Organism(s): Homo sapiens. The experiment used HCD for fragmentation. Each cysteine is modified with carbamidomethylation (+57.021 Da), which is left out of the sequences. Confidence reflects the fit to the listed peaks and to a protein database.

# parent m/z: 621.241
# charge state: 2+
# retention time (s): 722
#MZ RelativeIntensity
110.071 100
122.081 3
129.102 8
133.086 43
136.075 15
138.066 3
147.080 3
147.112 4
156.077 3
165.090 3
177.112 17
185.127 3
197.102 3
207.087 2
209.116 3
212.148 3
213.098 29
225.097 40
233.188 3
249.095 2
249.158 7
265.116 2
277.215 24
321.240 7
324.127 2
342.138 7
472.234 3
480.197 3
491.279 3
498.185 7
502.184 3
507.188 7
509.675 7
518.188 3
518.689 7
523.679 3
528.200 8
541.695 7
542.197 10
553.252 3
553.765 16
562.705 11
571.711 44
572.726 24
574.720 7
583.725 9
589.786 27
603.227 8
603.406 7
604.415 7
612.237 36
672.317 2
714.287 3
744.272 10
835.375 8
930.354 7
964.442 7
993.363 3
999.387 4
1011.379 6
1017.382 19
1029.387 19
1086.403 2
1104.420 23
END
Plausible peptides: {"HSSWSEGEEHG": "very high, 99%"}
PTMs: none; Elemental formula: C51H68N16O21; Calculated mass: 1240.4745 Da; Neutral mass: 1240.467 Da; Residues whose order the peaks leave open: S5-E6, G7-E8
Interpreted peaks: {"110.071": "imm. H", "197.102": "a2+", "207.087": "b2-H2O+", "213.098": "y2+", "225.097": "b2+", "324.127": "y3-H2O+", "342.138": "y3+", "480.197": "b4-H2O+", "528.200": "y5+", "574.720": "b10-H2O++", "583.725": "b10++", "612.237": "prec-H2O++", "714.287": "b6+", "744.272": "y7+", "930.354": "y8+", "999.387": "y9-H2O+", "1011.379": "b9-H2O+", "1017.382": "y9+", "1029.387": "b9+", "1086.403": "y10-H2O+", "1104.420": "y10+"}